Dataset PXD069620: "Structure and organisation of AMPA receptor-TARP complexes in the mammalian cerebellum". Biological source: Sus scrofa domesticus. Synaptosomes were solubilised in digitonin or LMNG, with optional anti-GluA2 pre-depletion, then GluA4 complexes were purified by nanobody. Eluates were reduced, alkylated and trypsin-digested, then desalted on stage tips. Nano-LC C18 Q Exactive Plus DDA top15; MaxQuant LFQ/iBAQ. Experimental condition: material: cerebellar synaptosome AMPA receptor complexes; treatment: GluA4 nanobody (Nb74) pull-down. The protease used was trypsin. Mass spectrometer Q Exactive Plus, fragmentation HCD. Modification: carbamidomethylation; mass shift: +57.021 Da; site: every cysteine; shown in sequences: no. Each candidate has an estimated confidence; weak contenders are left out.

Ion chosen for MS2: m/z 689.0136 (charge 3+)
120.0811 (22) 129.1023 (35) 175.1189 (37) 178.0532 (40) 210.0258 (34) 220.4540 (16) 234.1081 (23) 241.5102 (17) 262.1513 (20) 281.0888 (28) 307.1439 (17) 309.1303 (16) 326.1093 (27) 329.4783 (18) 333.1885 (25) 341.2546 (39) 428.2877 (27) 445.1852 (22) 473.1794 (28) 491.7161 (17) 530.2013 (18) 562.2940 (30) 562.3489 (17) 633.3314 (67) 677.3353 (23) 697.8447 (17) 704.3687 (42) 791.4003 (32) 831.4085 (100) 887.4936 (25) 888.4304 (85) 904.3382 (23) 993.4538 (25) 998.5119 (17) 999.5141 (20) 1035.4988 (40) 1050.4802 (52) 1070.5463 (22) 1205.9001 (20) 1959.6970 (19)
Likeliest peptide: KVLSPFSQQGSDSAATQASR
Est. probability: 99%
PTMs: none
Molecular formula: C86H141N27O32
Mass error: -2.2 ppm
Share of listed intensity explained: 37%
Bonds covered: 12 of 19
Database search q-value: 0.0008
Order taken from the database: K1-L3, P5-Q8, S11-D12, T16-Q17
Peaks accounted for:
m/z 120.0811: imm(F)
m/z 175.1189: y1
m/z 262.1513: y2
m/z 333.1885: y3
m/z 341.2546: b3
m/z 428.2877: b4
m/z 562.2940: y5
m/z 633.3314: y6
m/z 704.3687: y7
m/z 791.4003: y8
m/z 887.4936: b8
m/z 993.4538: y10
m/z 1050.4802: y11